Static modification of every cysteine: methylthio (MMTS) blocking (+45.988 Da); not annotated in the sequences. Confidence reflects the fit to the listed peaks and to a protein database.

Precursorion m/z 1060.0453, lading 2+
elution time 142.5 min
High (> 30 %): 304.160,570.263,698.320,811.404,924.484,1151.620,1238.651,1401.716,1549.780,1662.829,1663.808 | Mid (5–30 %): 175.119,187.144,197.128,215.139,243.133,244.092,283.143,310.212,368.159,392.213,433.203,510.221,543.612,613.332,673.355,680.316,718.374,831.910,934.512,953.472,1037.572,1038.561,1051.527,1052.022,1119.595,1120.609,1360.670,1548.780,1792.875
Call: LTLENFYSNLILQHEER
Conf.: secure
Mods: none
Elemental formula: C95H147N25O30
Calculated mass: 2118.0746 Da
Share of listed intensity explained: 80%
Species: Homo sapiens
Stretches of unproven order: L1-T2, L3-E4
Matched peaks: 175.119 y1 | 187.144 a2 | 197.128 b2-H2O | 215.139 b2 | 243.133 internal-LE | 244.092 internal-EN | 304.160 y2 | 310.212 b3-H2O | 433.203 y3 | 570.263 y4 | 680.316 y5-H2O | 698.320 y5 | 718.374 b6 | 811.404 y6 | 831.910 y13 2+ | 924.484 y7 | 1037.572 y8 | 1051.527 precursor-NH3 2+ | 1052.022 precursor-NH3 2+ M+1 | 1151.620 y9 | 1238.651 y10 | 1401.716 y11 | 1548.780 y12 | 1549.780 y12 M+1 | 1662.829 y13

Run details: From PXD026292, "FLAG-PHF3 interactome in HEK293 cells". Organism(s): Homo sapiens. The study identifies PHF3 as a reader of the phosphorylated RNA polymerase II C-terminal domain and a regulator of transcription and mRNA stability. This dataset maps the PHF3 interactome: FLAG-tagged PHF3 was transiently expressed in HEK293T cells and immunoprecipitated with anti-FLAG beads, with empty-vector immunoprecipitations as controls, across several independent experiments. Experimental condition: strain: HEK293T; material: cells (anti-FLAG immunoprecipitate); time: 48 h after transfection; extract: glycine eluate, trypsin digest. The peptides result from digestion with trypsin. MS instrument: Q Exactive | fragmentation: HCD.